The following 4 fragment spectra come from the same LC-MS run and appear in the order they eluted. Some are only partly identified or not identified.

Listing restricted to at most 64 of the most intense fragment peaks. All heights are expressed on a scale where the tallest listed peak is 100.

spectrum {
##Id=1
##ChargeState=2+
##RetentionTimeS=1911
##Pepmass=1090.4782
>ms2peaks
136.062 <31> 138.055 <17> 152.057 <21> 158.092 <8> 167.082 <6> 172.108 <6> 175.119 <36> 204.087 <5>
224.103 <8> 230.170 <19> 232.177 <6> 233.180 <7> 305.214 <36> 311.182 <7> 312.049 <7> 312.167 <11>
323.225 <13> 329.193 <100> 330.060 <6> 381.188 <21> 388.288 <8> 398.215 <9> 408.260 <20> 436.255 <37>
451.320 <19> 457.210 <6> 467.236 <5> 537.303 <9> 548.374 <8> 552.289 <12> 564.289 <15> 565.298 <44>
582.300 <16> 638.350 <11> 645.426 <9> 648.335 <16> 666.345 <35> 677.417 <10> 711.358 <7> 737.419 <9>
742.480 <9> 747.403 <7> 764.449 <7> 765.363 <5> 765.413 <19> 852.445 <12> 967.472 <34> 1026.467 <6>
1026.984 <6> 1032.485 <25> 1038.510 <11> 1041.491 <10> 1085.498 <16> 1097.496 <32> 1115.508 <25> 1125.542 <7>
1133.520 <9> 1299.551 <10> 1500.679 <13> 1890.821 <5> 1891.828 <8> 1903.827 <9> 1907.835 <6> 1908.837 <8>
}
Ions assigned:
329.193,y3
565.298,b2
436.255,b1
175.119,y1
305.214,intact tag
666.345,b3
967.472,b6
1115.508,y12-H3PO4
408.260,a1
765.413,b4
648.335,b3-H2O
582.300,y6-H2O
852.445,b5
312.167,y3-NH3
638.350,a3
1038.510,b7
1041.491,parent-H3PO4(2+)
537.303,a2
398.215,y4-H2O
737.419,a4
158.092,y1-NH3
747.403,b4-H2O
311.182,y3-H2O
Proposed sequence: (tmtpro)-METVSN(deam)AS(ph)SSSNPSSPGR (confidence 80%)

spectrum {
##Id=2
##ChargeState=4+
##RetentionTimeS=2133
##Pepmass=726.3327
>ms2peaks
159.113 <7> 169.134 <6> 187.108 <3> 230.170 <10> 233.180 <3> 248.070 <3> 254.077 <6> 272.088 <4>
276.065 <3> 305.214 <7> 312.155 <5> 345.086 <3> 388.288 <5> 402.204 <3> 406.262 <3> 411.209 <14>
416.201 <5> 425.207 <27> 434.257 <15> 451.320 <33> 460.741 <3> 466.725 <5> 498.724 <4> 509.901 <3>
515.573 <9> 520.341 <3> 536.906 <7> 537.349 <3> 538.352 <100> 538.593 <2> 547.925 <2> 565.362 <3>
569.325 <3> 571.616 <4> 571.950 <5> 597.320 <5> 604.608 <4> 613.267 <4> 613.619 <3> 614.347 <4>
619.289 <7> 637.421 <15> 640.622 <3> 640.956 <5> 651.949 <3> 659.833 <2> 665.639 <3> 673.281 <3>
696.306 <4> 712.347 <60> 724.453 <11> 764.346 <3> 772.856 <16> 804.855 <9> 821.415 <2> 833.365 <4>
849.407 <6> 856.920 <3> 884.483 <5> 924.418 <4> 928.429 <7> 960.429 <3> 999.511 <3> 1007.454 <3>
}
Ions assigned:
538.352,y2
712.347,b3
451.320,y1
425.207,b4(2+)
434.257,b1
637.421,y3
724.453,y4
804.855,b11-H3PO4(2+)
305.214,intact tag
159.113,internal-SV-CO
849.407,b4
597.320,b2
416.201,b4-H2O(2+)
884.483,y5
312.155,internal-PVD
498.724,b5(2+)
960.429,b14-H3PO4(2+)
248.070,internal-C(cam)S
999.511,y6
520.341,y2-H2O
187.108,internal-SV
406.262,a1
569.325,a2
276.065,internal-DC(cam)
673.281,b14(3+)
821.415,a4
Proposed sequence: (tmtpro)-EYDHM(ox)NGSRES(ph)PVDC(cam)SVSK(tmtpro) picked at isotope +1 (confidence 80%) or (tmtpro)-EYDHM(ox)NGS(ph)RESPVDC(cam)SVSK(tmtpro) picked at isotope +1 (confidence 20%)

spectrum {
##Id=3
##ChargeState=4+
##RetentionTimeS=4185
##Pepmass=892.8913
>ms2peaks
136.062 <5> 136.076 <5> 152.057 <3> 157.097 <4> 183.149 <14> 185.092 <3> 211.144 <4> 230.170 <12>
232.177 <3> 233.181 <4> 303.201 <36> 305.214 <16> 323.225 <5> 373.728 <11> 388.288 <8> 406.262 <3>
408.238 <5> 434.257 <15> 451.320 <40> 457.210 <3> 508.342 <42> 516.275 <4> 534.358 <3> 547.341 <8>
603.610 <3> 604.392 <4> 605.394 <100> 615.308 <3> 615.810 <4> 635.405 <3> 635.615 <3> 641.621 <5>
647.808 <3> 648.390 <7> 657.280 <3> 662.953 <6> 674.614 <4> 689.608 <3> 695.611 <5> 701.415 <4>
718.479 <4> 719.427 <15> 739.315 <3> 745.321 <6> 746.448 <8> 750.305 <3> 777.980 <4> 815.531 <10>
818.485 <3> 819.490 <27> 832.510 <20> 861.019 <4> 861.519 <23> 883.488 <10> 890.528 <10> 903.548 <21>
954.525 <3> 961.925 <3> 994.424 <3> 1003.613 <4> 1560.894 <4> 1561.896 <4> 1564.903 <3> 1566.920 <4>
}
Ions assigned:
605.394,y3
508.342,y2
451.320,y1
303.201,y3(2+)
305.214,intact tag
183.149,internal-PL-CO
373.728,b4(2+)
815.531,y5
746.448,b4
136.076,imm. Y
408.238,b5-H3PO4(2+)
211.144,internal-PL
516.275,b7-H3PO4(2+)
718.479,y4
Proposed sequence: (tmtpro)-GRLDS(ph)SEM(ox)DHSENEDYTMSS(ph)PLPGK(tmtpro) picked at isotope +2 (confidence 35%) or (tmtpro)-GRLDS(ph)SEM(ox)DHS(ph)ENEDYTMSSPLPGK(tmtpro) picked at isotope +2 (confidence 20%) or (tmtpro)-GRLDS(ph)SEM(ox)DHSENEDYTMS(ph)SPLPGK(tmtpro) picked at isotope +2 (confidence 10%) or (tmtpro)-GRLDS(ph)SEM(ox)DHSENEDYT(ph)MSSPLPGK(tmtpro) picked at isotope +2 (confidence 5%)

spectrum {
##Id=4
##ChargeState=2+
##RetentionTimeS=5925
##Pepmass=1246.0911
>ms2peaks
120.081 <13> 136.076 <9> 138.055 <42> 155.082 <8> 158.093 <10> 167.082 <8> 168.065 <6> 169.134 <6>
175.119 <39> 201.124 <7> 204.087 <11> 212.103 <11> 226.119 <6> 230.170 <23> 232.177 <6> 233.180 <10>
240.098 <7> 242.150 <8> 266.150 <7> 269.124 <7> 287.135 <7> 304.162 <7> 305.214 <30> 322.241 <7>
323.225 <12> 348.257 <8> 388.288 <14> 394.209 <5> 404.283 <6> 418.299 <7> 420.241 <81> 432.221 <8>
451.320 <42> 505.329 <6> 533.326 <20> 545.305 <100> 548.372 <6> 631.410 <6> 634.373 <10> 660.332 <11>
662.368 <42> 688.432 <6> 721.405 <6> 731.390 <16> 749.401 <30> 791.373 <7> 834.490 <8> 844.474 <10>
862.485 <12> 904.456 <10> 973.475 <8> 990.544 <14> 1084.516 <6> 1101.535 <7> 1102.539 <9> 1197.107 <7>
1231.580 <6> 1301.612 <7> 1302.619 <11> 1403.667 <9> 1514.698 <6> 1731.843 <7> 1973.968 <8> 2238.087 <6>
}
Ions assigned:
545.305,y4
420.241,b1
662.368,b3
175.119,y1
305.214,intact tag
749.401,b4
533.326,b2
731.390,b4-H2O
990.544,b6
862.485,b5
660.332,y5
1302.619,y11-H3PO4 iso1
904.456,y7
844.474,b5-H2O
158.093,y1-NH3
634.373,a3
1102.539,y9-H3PO4 iso1
834.490,a5
432.221,y3
242.150,internal-LQ
973.475,y8-H3PO4
201.124,internal-SL
791.373,y6
1101.535,y9-H3PO4
287.135,y2-NH3
304.162,y2
1301.612,y11-H3PO4
721.405,a4
505.329,a2
Proposed sequence: (tmtpro)-DLESLQTAEQS(ph)LMDLQER picked at isotope +1 (confidence 80%) or (tmtpro)-DLESLQTAEQ(deam)S(ph)LMDLQER (confidence 10%) or (tmtpro)-DLESLQT(ph)AEQSLMDLQER picked at isotope +1 (confidence 5%)

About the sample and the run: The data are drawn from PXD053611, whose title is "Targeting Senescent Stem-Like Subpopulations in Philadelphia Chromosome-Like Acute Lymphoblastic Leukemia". Biological source: Mus musculus. Sample conditions: run type: fraction series; material: leukemia cells from xenograft; health: CRLF2-rearranged Ph-like B-cell acute lymphoblastic leukemia; treatment: ruxolitinib in vivo; extract: TiO2 phosphopeptide enrichment; mixed channels: ruxolitinib 0, 3, 7, 28, 56 days in two xenograft models; fraction: 15. Proteolysis was carried out with trypsin. Acquisition: HCD on Q Exactive HF.